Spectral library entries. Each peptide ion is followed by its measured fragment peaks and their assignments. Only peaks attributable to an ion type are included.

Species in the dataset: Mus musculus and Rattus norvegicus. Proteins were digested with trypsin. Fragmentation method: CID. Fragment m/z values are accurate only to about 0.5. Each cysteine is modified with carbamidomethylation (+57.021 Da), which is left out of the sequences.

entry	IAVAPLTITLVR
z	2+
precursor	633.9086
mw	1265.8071
284.11  0.100 b3
327.18  0.057 a4
355.15  0.132 b4
456.81  0.280 y8++
488.32  0.067 y4
492.34  0.131 y9++
601.32  0.104 y5
702.42  0.080 y6
761.47  0.033 b8-H2O
815.52  0.047 y7
912.56  1.000 y8
983.62  0.233 y9
1082.70  0.141 y10
END
P(correct): 99%

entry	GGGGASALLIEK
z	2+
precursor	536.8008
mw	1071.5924
258.13  0.164 y2-H2O
272.13  0.133 a5
276.14  0.226 y2
300.11  0.218 b5
369.12  0.170 b6-H2O
387.33  0.085 y7++ or b6
389.20  0.343 y3
440.24  0.126 b7-H2O
451.48  0.072 y9++
458.24  0.076 b7
479.83  0.133 y10++
502.40  0.422 y4
508.42  0.114 y11++
553.40  0.150 b8-H2O
571.24  0.130 b8
615.47  0.434 y5
666.47  0.166 b9-H2O
684.47  0.174 b9
686.46  0.484 y6
687.44  0.094 y6 M+1
773.52  1.000 y7
774.45  0.059 y7 M+1
779.53  0.186 b10-H2O
797.49  0.183 b10
844.55  0.152 y8
901.62  0.120 y9
926.56  0.080 b11
END
P(correct): 99%